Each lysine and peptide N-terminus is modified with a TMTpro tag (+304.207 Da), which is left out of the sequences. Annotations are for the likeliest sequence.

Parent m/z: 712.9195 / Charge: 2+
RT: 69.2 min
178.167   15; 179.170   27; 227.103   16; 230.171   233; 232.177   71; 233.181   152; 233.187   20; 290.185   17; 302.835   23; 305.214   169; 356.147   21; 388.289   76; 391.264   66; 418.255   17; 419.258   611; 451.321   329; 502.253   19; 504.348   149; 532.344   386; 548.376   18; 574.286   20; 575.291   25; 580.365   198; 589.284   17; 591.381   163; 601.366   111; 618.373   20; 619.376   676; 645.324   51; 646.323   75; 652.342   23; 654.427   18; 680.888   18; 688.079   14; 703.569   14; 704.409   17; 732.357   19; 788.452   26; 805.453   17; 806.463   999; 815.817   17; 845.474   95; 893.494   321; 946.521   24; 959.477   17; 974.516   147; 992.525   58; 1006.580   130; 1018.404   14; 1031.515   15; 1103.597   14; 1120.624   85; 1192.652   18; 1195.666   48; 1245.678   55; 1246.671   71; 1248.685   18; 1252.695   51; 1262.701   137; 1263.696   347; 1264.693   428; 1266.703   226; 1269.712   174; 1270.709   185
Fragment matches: 451.321: y1 | 580.365: y2 | 806.463: y4 | 893.494: y5 | 1006.580: y6 | 419.258: b1 | 532.344: b2 | 619.376: b3 | 845.474: b5 | 974.516: b6 | 788.452: y4-H2O | 601.366: b3-H2O | 391.264: a1 | 504.348: a2 | 591.381: a3 | 946.521: a6 | 704.409: prec-NH3²⁺ | 227.103: internal PE | 356.147: internal PEE | 305.214: whole tag
First choice: NLSPEEK
ID confidence: toss-up, 50%
Runners-up: NISPEEK (toss-up, 50%)

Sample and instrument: The sample material stems from Mus musculus. Conditions of this sample: run type: fraction series; material: liver; fraction: 31. The sample was digested using trypsin. Acquisition: HCD on Orbitrap Exploris 480.